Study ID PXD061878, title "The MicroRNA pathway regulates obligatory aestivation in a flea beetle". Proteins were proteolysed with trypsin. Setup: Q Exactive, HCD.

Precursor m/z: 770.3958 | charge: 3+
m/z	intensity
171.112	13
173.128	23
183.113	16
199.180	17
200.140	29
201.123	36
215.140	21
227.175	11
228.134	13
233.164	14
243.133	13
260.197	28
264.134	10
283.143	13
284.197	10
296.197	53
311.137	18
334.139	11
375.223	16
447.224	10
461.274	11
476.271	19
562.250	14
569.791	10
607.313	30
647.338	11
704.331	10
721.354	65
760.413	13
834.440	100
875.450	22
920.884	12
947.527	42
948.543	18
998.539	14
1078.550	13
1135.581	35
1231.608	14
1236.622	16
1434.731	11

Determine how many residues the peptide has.
The peptide has 21 residues.

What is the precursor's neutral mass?
The calculation (m/z − 1.00728) × 3 returns 2308.166 Da.

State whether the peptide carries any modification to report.
No, none to report.

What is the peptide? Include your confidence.
VTLFGEIDPTTGMIINMTDLK [confident]

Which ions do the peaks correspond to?
y7 834.440
y6 721.354
b3-H2O 296.197
y8 947.527
b2 201.123
y10 1135.581
y5 607.313
internal IN-CO 200.140
y2 260.197
a2 173.128
b8 875.450
internal TL 215.140
y4 476.271
internal II-CO 199.180
y3 375.223
b2-H2O 183.113
y11 1236.622
b12 1231.608
internal IN 228.134
internal EI 243.133
internal FGE 334.139
y13 1434.731
b6 647.338
b4 461.274
internal II 227.175
y6-NH3 704.331
internal LFGE 447.224

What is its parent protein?
6-pyruvoyl tetrahydrobiopterin synthase (PSYICH_LOCUS517, A0A9P0CJ02), residues 50 to 70.